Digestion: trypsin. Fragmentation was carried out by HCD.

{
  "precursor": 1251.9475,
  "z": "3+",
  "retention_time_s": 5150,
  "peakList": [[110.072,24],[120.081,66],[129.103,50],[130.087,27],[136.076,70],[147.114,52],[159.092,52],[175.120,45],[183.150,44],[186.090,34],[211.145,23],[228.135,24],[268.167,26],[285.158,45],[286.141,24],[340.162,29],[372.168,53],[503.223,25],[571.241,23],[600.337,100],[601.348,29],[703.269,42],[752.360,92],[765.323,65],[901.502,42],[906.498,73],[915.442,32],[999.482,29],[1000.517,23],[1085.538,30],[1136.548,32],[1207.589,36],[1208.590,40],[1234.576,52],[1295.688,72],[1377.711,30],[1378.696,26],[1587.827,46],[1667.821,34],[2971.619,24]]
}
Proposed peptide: GQWLPGLASPTYLDGSLPGDNGFDPLGLAEDPENLK (confidence 60%); alternatively none of these (confidence 40%)
Neutral mass: 3752.821 Da
Ion assignments:
120.081	F immonium
129.103	y1-H2O
130.087	y1-NH3
136.076	Y immonium
147.114	y1
159.092	W immonium
186.090	b2
268.167	int(LPG)
286.141	int(SPT)
372.168	b3
600.337	y5
915.442	y8
999.482	y19^2
1085.538	y10
1295.688	y12